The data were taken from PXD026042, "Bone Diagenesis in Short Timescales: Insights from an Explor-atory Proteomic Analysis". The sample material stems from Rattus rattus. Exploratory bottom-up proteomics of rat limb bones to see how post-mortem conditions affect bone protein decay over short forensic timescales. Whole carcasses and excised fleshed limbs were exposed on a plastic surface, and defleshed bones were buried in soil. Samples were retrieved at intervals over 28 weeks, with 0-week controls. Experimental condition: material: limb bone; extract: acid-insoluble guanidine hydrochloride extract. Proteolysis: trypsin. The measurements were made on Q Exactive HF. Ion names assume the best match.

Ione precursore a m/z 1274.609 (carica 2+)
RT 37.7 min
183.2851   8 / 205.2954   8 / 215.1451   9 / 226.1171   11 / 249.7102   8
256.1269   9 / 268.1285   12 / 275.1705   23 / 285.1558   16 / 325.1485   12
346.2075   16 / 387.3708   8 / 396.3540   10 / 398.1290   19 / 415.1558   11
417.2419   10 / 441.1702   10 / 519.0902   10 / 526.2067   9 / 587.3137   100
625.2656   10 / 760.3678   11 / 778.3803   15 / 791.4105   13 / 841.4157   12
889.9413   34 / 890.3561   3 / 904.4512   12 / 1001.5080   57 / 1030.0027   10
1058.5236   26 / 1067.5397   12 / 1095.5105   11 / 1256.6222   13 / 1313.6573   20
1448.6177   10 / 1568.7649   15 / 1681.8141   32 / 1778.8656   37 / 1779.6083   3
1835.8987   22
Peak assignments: 275.17 y3, 346.21 y4, 417.24 y5, 587.31 y7, 791.41 y9, 904.45 y10, 1001.51 y11, 1058.52 y12, 1256.62 y14, 1313.66 y15, 1568.76 y18, 1681.81 y19, 841.42 y19++, 1778.87 y20, 889.94 y20++, 1835.90 y21, 1067.54 y25++, 415.16 b5, 398.13 b5-NH3, 226.12 internal-AGP, 256.13 internal-GPT, 268.13 internal-GPP(+15.99), 285.16 internal-GAVG, 325.15 internal-GPP(+15.99)G
Assignment: GNDGAVGAAGPP(+15.99)GPTGPTGPP(+15.99)GFP(+15.99)GAAGAK
Confidence: likely, 75%
Neutral mass: 2547.203 Da